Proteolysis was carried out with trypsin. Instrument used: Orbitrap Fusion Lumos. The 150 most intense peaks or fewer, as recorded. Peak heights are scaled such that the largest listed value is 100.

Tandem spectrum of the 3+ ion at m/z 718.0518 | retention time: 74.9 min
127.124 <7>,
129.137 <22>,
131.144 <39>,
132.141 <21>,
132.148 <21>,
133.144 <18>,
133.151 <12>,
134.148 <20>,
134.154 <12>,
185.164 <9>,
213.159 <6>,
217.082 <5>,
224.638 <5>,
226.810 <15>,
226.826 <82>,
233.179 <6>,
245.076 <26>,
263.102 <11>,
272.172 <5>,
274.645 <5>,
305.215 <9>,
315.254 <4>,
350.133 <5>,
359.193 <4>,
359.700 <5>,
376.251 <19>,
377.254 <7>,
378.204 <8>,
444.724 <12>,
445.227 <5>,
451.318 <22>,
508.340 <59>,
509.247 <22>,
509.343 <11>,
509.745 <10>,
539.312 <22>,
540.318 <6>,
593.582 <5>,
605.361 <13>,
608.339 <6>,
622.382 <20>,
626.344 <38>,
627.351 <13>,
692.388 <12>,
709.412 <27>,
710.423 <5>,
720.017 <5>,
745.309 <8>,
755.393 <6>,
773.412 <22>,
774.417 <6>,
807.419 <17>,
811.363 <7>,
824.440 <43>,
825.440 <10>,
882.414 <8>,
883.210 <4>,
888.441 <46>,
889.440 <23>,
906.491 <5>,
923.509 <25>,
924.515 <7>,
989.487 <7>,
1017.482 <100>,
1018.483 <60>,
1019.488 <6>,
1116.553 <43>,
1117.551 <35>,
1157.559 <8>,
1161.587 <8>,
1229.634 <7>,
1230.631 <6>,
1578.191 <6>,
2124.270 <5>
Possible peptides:
1. [TMTpro]-AYSFDEVIVDSNGK[TMTpro]: 0.99
PTMs: a TMTpro tag on the N-terminus and a TMTpro tag on K14
Formula: C84[13C]14H152N18[15N]4O31
Intensity explained: 79%
Cleavages seen: 13 of 13
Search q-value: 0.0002
Fragment assignments: 451.318 y1 | 508.340 y2 | 622.382 y3 | 709.412 y4 | 824.440 y5 | 923.509 y6 | 807.419 y12²⁺ | 376.251 b1 | 539.312 b2 | 626.344 b3 | 773.412 b4 | 888.441 b5 | 1017.482 b6 | 1116.553 b7 | 1229.634 b8 | 605.361 y3-NH3 | 692.388 y4-NH3 | 608.339 b3-H2O | 989.487 a6 | 185.164 internal-VI-CO | 213.159 internal-VI | 217.082 internal-DE-CO | 245.076 internal-DE | 263.102 internal-FD | 350.133 internal-SFD | 305.215 tag ion | 127.124 reporter ion | 129.137 reporter ion | 131.144 reporter ion | 132.141 reporter ion | 132.148 reporter ion | 133.144 reporter ion | 133.151 reporter ion | 134.148 reporter ion | 134.154 reporter ion | 377.254 b1 isotope | 509.343 y2 isotope | 540.318 b2 isotope | 627.351 b3 isotope | 774.417 b4 isotope | 825.440 y5 isotope | 889.440 b5 isotope | 924.515 y6 isotope | 1018.483 b6 isotope | 1019.488 b6 2nd isotope | 1117.551 b7 isotope | 1230.631 b8 isotope